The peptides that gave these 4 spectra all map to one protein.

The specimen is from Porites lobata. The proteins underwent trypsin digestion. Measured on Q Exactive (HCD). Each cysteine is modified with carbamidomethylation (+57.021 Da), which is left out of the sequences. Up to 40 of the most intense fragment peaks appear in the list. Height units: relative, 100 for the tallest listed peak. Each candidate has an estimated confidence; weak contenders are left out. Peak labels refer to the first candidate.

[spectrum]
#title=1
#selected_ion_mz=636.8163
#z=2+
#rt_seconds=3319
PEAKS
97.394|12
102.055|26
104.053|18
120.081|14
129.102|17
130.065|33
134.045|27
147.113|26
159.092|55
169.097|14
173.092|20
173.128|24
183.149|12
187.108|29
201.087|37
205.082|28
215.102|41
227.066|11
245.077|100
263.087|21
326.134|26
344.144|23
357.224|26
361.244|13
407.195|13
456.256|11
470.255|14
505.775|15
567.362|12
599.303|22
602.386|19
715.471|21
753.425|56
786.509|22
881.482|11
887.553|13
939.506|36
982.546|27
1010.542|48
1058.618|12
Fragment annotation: 102.055 (Imm-E), 134.045 (y1+), 159.092 (Imm-W), 173.092 (internal AE-CO), 173.128 (a2+), 201.087 (internal AE), 245.077 (y2-H2O+), 263.087 (y2+), 357.224 (b3+), 470.255 (b8++), 505.775 (b9++), 567.362 (b5+), 753.425 (b7+), 939.506 (b8+), 982.546 (a9+), 1010.542 (b9+)
Peptide candidates:
#1 SIRPIGEWAED, probability 0.99

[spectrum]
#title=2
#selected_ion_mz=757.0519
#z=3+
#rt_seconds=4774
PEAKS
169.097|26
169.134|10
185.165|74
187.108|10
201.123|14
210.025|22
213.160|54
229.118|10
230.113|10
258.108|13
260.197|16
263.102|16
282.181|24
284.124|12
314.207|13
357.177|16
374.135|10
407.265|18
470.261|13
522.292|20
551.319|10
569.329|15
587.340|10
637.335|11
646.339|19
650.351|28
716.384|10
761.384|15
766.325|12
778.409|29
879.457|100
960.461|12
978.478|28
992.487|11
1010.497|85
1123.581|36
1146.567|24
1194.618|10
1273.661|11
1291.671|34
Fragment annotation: 169.097 (internal PA), 185.165 (a2+), 187.108 (internal SV), 201.123 (internal VT), 213.160 (b2+), 229.118 (internal VE), 230.113 (internal TQ), 260.197 (y2+), 263.102 (internal FD), 282.181 (internal PAL), 284.124 (internal DPA), 314.207 (b3+), 407.265 (y3+), 470.261 (b5-H2O+), 522.292 (y4+), 569.329 (b6-H2O+), 587.340 (b6+), 637.335 (y11-H2O++), 646.339 (y11++), 650.351 (y5+), 716.384 (b7+), 761.384 (y6-NH3+), 778.409 (y6+), 879.457 (y7+), 960.461 (b9-H2O+), 978.478 (b9+), 992.487 (y8-H2O+), 1010.497 (y8+), 1123.581 (y9+), 1146.567 (b11+), 1194.618 (y10+), 1273.661 (y11-H2O+), 1291.671 (y11+)
Peptide candidates:
#1 IVTSSVEFDPALMTQQDFLK, probability 0.99

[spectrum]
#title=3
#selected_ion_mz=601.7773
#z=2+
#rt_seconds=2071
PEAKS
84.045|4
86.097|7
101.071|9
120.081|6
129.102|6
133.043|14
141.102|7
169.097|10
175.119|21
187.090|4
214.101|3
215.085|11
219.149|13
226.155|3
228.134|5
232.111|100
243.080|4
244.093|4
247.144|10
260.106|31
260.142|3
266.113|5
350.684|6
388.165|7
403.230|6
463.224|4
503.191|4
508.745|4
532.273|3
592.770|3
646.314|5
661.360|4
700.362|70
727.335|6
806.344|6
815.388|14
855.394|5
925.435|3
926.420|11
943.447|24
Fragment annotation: 84.045 (Imm-E-H2O), 86.097 (Imm-L/I), 101.071 (Imm-Q), 133.043 (a1+), 141.102 (internal PA-CO), 169.097 (internal PA), 175.119 (y1+), 228.134 (internal VQ), 232.111 (a2+), 244.093 (internal QD), 260.106 (b2+), 350.684 (y6++), 388.165 (b3+), 403.230 (y3+), 463.224 (y8-H2O++), 503.191 (b4+), 532.273 (y4+), 592.770 (p-H2O++), 700.362 (y6+), 815.388 (y7+), 925.435 (y8-H2O+), 926.420 (y8-NH3+), 943.447 (y8+)
Peptide candidates:
#1 CVQDPAELDR, probability 0.99

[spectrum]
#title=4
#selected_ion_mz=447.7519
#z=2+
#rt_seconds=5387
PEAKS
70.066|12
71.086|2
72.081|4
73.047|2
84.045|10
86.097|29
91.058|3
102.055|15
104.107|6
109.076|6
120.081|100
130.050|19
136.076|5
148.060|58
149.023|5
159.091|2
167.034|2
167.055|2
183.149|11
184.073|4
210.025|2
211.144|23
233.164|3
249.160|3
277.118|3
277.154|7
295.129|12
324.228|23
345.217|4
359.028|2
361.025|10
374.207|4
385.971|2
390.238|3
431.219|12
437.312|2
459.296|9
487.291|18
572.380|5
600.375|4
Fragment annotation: 70.066 (Imm-P), 84.045 (Imm-E-H2O), 86.097 (Imm-L/I), 102.055 (Imm-E), 120.081 (Imm-F), 130.050 (y1-H2O+), 136.076 (Imm-Y), 148.060 (y1+), 183.149 (a2+), 211.144 (b2+), 249.160 (internal LY-CO), 277.118 (y2-H2O+), 277.154 (internal LY), 295.129 (y2+), 324.228 (b3+), 390.238 (internal LLY), 459.296 (a4+), 487.291 (b4+), 572.380 (a5+), 600.375 (b5+)
Peptide candidates:
#1 PLLYLFE, probability 0.95

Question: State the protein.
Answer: Muconolactone isomerase domain-containing protein (PLOB_00020395, A0ABN8NJT7).

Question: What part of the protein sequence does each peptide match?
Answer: PLLYLFE (2-8), IVTSSVEFDPALMTQQDFLK (125-144), CVQDPAELDR (179-188), SIRPIGEWAED (209-219).

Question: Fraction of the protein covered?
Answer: Out of 225 residues, 48; that is 21%.